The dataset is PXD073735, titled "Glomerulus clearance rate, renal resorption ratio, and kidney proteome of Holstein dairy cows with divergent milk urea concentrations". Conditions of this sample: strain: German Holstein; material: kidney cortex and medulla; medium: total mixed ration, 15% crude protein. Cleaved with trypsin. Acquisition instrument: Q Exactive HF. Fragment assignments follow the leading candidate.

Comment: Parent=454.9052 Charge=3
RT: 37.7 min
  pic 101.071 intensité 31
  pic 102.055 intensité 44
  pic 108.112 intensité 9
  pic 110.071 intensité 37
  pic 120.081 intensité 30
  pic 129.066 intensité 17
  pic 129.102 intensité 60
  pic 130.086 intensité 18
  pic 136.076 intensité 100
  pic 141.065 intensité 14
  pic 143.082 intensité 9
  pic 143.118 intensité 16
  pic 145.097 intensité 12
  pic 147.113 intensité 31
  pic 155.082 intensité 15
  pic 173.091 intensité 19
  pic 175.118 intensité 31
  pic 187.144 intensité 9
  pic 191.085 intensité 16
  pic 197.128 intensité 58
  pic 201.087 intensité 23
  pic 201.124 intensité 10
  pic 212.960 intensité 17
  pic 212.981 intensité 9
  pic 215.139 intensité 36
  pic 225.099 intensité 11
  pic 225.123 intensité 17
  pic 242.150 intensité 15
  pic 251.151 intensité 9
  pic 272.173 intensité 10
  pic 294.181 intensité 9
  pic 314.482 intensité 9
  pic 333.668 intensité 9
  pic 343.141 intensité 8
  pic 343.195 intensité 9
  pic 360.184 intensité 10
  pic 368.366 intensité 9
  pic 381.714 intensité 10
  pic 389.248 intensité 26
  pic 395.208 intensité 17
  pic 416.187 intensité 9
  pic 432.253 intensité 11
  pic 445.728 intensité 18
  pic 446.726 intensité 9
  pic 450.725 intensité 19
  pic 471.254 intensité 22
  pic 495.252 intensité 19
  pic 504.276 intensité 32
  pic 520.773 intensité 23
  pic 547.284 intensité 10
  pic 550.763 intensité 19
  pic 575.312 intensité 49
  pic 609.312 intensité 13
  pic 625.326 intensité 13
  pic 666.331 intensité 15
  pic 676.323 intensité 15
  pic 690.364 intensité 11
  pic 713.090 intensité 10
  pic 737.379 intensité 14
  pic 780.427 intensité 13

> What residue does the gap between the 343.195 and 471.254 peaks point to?
A difference of 128.059 is observed; it matches glutamine (Q), residue mass 128.059.

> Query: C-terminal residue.
R (arginine).

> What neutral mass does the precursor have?
It is 1361.694 Da, since (m/z − 1.00728) × 3 gives that value.

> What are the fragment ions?
immonium Y at 136.076; y5 at 575.312; y4 at 504.276; y1 at 175.118; immonium Q at 101.071; y3 at 389.248; b4 at 471.254; b2-NH3 at 225.123; b2 at 242.150; b6 at 625.326; b3 at 343.195; y8(2+) at 446.726

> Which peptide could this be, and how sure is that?
IQTQPGYAN[+0.9840]TLR (confident)

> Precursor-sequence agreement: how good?
Theory gives m/z 454.9053; the error is then -0.1 ppm.